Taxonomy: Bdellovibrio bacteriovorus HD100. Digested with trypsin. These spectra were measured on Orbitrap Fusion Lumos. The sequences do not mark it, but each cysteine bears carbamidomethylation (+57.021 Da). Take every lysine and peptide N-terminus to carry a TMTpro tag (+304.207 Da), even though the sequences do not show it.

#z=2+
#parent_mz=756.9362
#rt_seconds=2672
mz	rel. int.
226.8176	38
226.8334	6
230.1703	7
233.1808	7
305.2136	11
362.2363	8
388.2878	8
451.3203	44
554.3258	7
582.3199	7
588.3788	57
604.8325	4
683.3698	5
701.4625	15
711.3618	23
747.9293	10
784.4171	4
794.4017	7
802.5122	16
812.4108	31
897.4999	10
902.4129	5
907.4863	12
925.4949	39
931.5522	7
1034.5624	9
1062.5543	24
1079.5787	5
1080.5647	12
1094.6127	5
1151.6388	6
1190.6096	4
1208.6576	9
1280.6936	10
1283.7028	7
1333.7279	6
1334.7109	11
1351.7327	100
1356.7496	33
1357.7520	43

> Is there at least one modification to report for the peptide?
None.

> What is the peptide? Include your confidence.
GGYETLHK (secure)

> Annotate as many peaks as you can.
305.2136 cleaved tag, 362.2363 b1, 451.3203 y1, 554.3258 a3, 582.3199 b3, 588.3788 y2, 683.3698 a4, 701.4625 y3, 711.3618 b4, 747.9293 parent-H2O++, 784.4171 a5, 794.4017 b5-H2O, 802.5122 y4, 812.4108 b5, 897.4999 a6, 907.4863 b6-H2O, 925.4949 b6, 931.5522 y5, 1034.5624 a7, 1062.5543 b7, 1094.6127 y6, 1151.6388 y7